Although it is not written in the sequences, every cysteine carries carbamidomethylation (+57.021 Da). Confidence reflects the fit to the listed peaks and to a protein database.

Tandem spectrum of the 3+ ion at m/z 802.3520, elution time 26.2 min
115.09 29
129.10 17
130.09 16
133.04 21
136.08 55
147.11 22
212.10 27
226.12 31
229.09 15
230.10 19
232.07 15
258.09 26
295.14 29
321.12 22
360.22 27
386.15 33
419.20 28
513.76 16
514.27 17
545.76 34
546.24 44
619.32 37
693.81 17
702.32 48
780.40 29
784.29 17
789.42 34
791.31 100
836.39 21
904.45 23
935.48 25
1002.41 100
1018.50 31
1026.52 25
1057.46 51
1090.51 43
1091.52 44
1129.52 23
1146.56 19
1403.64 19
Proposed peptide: FRDPCDPNPCQNDGICVNVK - 0.99
Precursor error: -0.7 ppm
Intensity explained: 55%
Protein: Meprin A subunit alpha (MEP1A, Q16819)
Location: 670-689
Taxon: Homo sapiens
Stretches of unproven order: F1-D3, P4-D6, P7-N8, P9-C10, G14-I15, C16-V17, N18-V19
Peaks accounted for:
129.10: y1-H2O
130.09: y1-NH3
133.04: Imm-C(cam)
147.11: y1
212.10: internal PN
230.10: internal PC-CO
258.09: internal PC
360.22: y3
386.15: internal PCQ
419.20: b3
619.32: y5
693.81: y12-NH3^2
702.32: y12^2
789.42: y7
791.31: b6
904.45: y8
1002.41: b8
1018.50: y9
1129.52: y10-NH3
1146.56: y10
1403.64: y12

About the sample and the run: The sample was taken from Homo sapiens. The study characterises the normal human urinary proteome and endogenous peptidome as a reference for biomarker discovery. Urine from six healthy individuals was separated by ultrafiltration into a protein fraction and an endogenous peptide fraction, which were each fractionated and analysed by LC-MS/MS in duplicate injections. Sample details: material: urine; clinical group: healthy; extract: protein fraction (ultrafiltration retentate, digested); fraction: fraction 6; method: LC-MS/MS, Q Exactive. Fragmented using HCD.